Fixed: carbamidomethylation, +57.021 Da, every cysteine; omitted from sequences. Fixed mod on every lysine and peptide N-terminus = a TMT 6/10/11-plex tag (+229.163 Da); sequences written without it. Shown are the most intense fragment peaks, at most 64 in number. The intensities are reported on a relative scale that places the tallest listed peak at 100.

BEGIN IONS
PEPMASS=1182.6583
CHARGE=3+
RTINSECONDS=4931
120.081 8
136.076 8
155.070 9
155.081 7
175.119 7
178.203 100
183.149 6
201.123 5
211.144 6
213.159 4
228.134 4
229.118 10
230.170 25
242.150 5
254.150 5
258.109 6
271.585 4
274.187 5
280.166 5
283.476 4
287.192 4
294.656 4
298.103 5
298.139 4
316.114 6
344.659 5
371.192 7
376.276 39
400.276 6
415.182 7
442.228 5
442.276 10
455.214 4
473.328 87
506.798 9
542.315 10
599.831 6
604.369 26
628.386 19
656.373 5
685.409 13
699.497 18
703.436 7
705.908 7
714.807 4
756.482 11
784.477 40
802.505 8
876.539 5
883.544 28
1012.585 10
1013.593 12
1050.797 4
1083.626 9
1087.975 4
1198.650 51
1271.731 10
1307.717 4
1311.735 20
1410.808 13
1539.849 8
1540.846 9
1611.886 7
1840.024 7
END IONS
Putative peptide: GLIDGVVEADLVEALQEFGPISYVVVMPK
Assignment confidence: confident
Also possible: none close
Modifications: only the fixed ones
Mass error: +0.6 ppm
Share of listed intensity explained: 67%
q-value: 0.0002
Precursor neutral mass: 3544.953 Da
Stretches of unproven order: I3-D4, A14-V24
Ions assigned: 376.276 (y1), 473.328 (y2), 604.369 (y3), 703.436 (y4), 802.505 (y5), 287.192 (b1), 400.276 (b2), 628.386 (b4), 685.409 (b5), 784.477 (b6), 883.544 (b7), 1012.585 (b8), 1083.626 (b9), 1198.650 (b10), 1311.735 (b11), 1410.808 (b12), 1539.849 (b13), 756.482 (a6), 155.081 (GP internal), 183.149 (PI-CO internal), 201.123 (IS internal), 211.144 (PI internal), 213.159 (LV internal), 229.118 (ID internal), 242.150 (LQ internal), 258.109 (QE internal), 298.103 (EAD-H2O internal), 316.114 (EAD internal), 371.192 (LQE internal), 415.182 (VEAD internal), 442.228 (EALQ internal), 120.081 (F immonium), 136.076 (Y immonium), 230.170 (intact tag), 1013.593 (b8 13C), 1540.846 (b13 13C)

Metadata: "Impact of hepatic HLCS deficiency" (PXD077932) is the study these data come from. The origin of the sample is Mus musculus. The peptides come from proteins digested with trypsin. These are HCD spectra acquired on Orbitrap Fusion Lumos.